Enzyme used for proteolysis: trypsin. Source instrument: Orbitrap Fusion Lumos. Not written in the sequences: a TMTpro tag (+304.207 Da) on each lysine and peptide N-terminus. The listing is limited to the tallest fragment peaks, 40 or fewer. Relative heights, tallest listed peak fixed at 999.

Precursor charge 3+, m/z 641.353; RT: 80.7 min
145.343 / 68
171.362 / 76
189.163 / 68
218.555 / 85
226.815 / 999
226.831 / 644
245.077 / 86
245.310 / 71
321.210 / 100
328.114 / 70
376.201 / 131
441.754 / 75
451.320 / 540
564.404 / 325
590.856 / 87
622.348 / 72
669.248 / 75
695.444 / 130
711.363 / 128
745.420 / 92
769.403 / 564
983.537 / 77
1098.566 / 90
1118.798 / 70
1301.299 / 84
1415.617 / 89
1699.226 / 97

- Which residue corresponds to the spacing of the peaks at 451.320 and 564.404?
  Peak-to-peak difference 113.084; matches leucine or isoleucine (L/I), residue mass 113.084.

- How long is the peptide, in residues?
  11 residues.

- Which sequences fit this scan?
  {"FSTELTDEMIK": "99%"}

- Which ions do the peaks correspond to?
  y1 (451.320), y2 (564.404), b3-H2O (622.348), y3 (695.444), b4 (769.403), b6 (983.537), b7 (1098.566)

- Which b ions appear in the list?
  b4, b6 and b7.

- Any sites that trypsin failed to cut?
  No missed sites.

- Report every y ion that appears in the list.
  y1, y2 and y3.